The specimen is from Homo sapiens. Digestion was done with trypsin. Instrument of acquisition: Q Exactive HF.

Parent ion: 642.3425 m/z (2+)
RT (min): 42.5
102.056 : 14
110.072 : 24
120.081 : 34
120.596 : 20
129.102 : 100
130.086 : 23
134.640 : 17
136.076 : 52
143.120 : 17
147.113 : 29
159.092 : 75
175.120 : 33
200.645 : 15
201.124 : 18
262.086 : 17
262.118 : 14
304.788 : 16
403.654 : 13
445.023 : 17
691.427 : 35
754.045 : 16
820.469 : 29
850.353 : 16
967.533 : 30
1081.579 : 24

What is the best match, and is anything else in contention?
TTNFEGFLAKR
Probability: 0.99

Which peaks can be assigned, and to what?
- Imm-E, 102.056
- Imm-F, 120.081
- y1, 175.120
- y6, 691.427
- y7, 820.469
- y8, 967.533
- y9, 1081.579

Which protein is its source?
Vacuolar protein sorting-associated protein 53 homolog (VPS53, Q5VIR6), residues 351 to 361.

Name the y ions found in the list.
y1, y6, y7, y8 and y9.

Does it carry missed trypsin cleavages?
Missed cleavages: 1; C-terminal to K10.

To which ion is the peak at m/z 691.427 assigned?
For m/z 691.427, the assignment is y6: the last 6 residues (GFLAKR), charge 1+.